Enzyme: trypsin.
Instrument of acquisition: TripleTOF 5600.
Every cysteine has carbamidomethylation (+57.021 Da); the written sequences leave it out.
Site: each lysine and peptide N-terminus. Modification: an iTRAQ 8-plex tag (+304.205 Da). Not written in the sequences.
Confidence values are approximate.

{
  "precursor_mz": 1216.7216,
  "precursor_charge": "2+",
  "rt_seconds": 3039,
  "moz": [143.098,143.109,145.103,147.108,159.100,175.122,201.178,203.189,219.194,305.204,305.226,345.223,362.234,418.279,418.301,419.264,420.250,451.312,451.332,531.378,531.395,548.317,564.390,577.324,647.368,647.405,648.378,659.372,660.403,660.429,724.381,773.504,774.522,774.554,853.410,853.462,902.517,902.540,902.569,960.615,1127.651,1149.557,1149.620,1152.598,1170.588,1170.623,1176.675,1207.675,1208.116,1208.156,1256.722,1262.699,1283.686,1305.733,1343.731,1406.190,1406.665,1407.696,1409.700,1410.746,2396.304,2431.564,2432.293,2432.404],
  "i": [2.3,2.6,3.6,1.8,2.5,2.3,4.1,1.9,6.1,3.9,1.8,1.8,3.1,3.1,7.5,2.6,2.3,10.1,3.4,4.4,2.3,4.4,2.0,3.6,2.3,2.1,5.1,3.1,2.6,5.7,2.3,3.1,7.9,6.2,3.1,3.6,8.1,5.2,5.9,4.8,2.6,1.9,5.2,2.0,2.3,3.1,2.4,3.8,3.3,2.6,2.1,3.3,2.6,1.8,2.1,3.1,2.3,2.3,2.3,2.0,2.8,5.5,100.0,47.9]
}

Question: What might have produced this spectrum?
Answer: LIELEPQESEWPLLK (high, 99%)

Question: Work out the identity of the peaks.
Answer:
* 451.312 = y1
* 774.554 = y4
* 960.615 = y5
* 1176.675 = y7
* 1305.733 = y8
* 418.301 = b1
* 531.378 = b2
* 660.429 = b3
* 773.504 = b4
* 902.540 = b5
* 1127.651 = b7
* 1256.722 = b8
* 1343.731 = b9
* 1207.675 = prec-H2O++

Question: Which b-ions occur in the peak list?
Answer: b1, b2, b3, b4, b5, b7, b8 and b9.